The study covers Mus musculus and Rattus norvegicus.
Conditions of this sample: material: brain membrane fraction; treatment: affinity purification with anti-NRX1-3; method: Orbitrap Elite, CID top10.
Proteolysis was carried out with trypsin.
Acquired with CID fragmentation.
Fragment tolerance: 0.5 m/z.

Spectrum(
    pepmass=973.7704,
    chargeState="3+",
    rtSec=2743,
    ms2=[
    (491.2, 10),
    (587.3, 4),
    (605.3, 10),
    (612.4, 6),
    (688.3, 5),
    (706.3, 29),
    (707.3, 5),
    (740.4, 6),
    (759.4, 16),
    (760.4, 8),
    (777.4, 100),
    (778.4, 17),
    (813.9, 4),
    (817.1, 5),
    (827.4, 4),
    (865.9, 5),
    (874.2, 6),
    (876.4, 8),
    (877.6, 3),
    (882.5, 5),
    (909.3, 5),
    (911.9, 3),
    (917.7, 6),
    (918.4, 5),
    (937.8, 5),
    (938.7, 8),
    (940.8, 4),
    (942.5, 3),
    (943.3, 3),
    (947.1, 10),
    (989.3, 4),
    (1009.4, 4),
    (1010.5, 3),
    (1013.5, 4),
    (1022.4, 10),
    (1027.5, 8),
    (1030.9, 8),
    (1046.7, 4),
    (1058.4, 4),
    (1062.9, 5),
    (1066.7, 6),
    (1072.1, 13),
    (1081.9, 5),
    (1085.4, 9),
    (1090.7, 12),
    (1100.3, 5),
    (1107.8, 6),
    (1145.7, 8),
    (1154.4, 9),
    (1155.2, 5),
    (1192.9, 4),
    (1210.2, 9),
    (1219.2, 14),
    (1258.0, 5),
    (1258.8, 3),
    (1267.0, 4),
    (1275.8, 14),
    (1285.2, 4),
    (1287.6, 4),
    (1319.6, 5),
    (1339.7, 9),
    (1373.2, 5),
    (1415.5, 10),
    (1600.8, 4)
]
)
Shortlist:
1. GALQIEQSEESDQGKYEC(+47.98)VATNSAGTR (90%)
Modified residues: trioxidation on C18
Calculated mass: 2918.2836 Da
Intensity explained: 71%
Backbone bonds with an ion: 18 of 26
Assigned peaks:
m/z 491.2: y5
m/z 587.3: y6-H2O
m/z 605.3: y6
m/z 612.4: b6
m/z 688.3: y7-H2O
m/z 706.3: y7
m/z 707.3: y7 isotope
m/z 740.4: b7
m/z 759.4: y8-H2O
m/z 777.4: y8
m/z 778.4: y8 isotope
m/z 827.4: b8
m/z 876.4: y9
m/z 877.6: y9 isotope
m/z 882.5: b16²⁺
m/z 947.1: b17²⁺
m/z 1009.4: y10-H2O
m/z 1022.4: b18²⁺
m/z 1027.5: y10
m/z 1072.1: b19²⁺
m/z 1085.4: b10
m/z 1090.7: y20²⁺
m/z 1154.4: y21²⁺
m/z 1210.2: y22-H2O²⁺
m/z 1219.2: y22²⁺
m/z 1275.8: y23²⁺
m/z 1287.6: b12
m/z 1319.6: y12
m/z 1339.7: y24²⁺
m/z 1373.2: b26²⁺
m/z 1415.5: b13
m/z 1600.8: b15